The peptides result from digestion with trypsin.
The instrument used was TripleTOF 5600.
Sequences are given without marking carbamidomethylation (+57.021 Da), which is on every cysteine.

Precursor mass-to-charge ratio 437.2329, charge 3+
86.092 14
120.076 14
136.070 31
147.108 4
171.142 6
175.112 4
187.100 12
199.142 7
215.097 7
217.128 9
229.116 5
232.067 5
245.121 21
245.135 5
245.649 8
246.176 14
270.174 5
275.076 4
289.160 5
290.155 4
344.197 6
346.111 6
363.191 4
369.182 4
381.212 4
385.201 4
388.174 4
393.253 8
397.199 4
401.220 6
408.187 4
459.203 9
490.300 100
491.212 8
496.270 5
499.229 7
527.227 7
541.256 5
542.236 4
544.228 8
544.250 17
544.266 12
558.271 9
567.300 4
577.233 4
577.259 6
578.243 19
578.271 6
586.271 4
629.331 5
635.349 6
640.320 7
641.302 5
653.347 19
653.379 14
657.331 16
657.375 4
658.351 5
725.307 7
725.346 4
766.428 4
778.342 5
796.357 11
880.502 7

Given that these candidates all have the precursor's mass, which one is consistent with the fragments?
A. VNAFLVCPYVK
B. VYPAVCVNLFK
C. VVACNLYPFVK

(C)

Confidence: 0.99
Interpreted peaks: 199.142: b2, 245.649: y4^2, 246.176: y2, 344.197: int. PFV, 393.253: y3, 408.187: int. YPF, 459.203: int. ACNL, 490.300: y4, 527.227: b5-NH3, 544.250: b5, 640.320: b6-NH3, 653.379: y5, 657.331: b6, 880.502: y7